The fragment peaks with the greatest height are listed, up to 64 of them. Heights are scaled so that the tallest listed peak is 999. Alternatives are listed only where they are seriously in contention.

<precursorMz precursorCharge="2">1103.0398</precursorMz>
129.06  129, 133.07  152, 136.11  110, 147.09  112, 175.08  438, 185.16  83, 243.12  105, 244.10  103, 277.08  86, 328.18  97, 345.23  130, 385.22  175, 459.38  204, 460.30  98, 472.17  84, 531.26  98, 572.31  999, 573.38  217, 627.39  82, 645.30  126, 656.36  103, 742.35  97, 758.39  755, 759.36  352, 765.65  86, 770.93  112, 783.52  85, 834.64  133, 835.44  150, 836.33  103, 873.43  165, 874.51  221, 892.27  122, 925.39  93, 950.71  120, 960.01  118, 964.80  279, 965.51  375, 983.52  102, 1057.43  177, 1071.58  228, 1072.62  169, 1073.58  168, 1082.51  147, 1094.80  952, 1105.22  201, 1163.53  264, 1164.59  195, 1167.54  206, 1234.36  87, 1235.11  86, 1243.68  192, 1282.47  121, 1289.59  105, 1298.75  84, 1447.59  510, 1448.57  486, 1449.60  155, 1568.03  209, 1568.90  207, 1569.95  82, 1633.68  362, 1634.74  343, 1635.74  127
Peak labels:
| m/z | ion |
|---|---|
| 175.08 | y_1 |
| 345.23 | y_3 |
| 572.31 | y_5 |
| 758.39 | y_7 |
| 873.43 | y_8 |
| 770.93 | y_14^2 |
| 835.44 | y_15^2 |
| 277.08 | b_2 |
| 892.27 | b_7 |
| 1447.59 | b_12 |
| 1633.68 | b_14 |
| 328.18 | y_3-NH3 |
| 1094.80 | p-NH3^2 |
| 573.38 | y_5 M+1 |
| 759.36 | y_7 M+1 |
| 1448.57 | b_12 M+1 |
| 1634.74 | b_14 M+1 |
Ranking: {"FEMEQNLRQGVDADINGLR": "confident"}
Molecular formula: C92H149N29O32S | Calculated mass: 2204.0644 Da | Error: +0.3 ppm | Matched intensity: 48% | Source protein: Keratin, type I cytoskeletal 9 (KRT9, P35527) | Location: 243-261 | Taxon: Homo sapiens | Observed mass: 2204.065 Da | Residues whose order the peaks leave open: F1-E2, M3-E4, N6-L7, R8-V11, A13-D14, I15-N16, G17-L18

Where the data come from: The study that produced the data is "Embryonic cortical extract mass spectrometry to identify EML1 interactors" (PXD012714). Material from Mus musculus was analysed. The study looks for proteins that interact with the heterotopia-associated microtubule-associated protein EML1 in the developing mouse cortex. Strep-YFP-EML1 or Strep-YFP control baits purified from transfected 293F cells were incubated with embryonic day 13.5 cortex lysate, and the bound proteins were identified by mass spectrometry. Experimental condition: strain: Swiss; material: embryonic cerebral cortex lysate; time: embryonic day 13.5; extract: Strep-Tactin pull-down, on-bead tryptic digest. Proteins were subjected to digestion with trypsin. How were the spectra acquired? On Orbitrap Fusion, using HCD. Fragment masses are of low resolution, good to about 0.5 m/z.